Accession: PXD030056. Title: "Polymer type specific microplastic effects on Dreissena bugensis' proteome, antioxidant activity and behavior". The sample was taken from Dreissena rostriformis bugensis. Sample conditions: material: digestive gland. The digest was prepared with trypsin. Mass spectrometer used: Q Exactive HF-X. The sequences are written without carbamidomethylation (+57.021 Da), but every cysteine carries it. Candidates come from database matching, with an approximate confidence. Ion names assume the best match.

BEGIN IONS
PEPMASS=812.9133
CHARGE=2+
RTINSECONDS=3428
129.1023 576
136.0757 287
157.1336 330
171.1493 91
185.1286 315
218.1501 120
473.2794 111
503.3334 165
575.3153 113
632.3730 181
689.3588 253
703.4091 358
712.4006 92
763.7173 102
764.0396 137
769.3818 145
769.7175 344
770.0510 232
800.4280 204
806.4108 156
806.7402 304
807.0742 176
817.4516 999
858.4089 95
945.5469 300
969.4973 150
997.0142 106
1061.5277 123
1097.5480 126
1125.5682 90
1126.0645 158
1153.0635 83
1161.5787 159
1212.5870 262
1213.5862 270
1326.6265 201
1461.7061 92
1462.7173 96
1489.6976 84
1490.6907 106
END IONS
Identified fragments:
ion	m/z
y2	218.1501
y1-H2O	129.1023
a2	171.1493
Peptide candidates:
1. VVASDAHEELAVADAK, probability 60%
2. none of these, probability 40%